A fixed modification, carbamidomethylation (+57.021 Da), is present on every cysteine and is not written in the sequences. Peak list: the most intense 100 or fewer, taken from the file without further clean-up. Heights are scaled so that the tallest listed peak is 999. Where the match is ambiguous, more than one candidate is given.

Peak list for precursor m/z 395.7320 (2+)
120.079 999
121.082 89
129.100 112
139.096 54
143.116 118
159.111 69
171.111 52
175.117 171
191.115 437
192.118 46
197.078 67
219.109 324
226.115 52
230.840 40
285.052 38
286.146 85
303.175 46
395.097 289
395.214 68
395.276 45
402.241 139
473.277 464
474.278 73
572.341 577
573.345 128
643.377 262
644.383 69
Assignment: FAVAVQR, 0.99
Formula: C36H59N11O9
Share of listed intensity explained: 83%
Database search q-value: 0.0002
Ions assigned: 120.079 is imm(F), 121.082 is imm(F)+i, 143.116 is internal AV-CO, 171.111 is internal AV, 175.117 is y1, 191.115 is a2, 192.118 is a2+i, 219.109 is b2, 286.146 is y2-NH3, 303.175 is y2, 402.241 is y3, 473.277 is y4, 474.278 is y4+i, 572.341 is y5, 573.345 is y5+i, 643.377 is y6, 644.383 is y6+i

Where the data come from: Taxon: Arabidopsis thaliana. Proteolysis: trypsin. Note that the data were acquired on Orbitrap Exploris 480 with HCD fragmentation.